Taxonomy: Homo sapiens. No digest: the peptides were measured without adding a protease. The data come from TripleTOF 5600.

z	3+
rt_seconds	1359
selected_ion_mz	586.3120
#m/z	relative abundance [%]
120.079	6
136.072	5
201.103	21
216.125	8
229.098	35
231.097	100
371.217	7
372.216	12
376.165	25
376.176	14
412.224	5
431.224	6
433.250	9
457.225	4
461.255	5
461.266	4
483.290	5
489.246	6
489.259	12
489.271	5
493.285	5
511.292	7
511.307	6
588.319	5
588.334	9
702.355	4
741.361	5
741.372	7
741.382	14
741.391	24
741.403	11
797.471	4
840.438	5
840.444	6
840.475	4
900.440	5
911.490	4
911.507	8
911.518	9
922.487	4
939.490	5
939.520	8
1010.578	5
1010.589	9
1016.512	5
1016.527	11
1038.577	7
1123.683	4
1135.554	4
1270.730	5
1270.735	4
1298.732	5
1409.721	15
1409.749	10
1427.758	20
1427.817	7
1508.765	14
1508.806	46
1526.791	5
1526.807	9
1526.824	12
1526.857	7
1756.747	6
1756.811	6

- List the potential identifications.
  1. PMFIVNTNVPRASVPD	0.99

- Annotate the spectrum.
  y2 231.097
b14-18 1508.806
b2 229.098
b3 376.165
y7 741.391
a2 201.103
b13 1427.758
b4 489.259
b9 1016.527
b13-18 1409.749
b14 1526.807
internal-PRASV 511.292
F immonium 120.079
y8 840.444
a4 461.255
b8-17 900.440
b5 588.319
y8-17^2+ 412.224
b6 702.355

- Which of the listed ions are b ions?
  b2, b3, b4, b5, b6, b9, b13 and b14.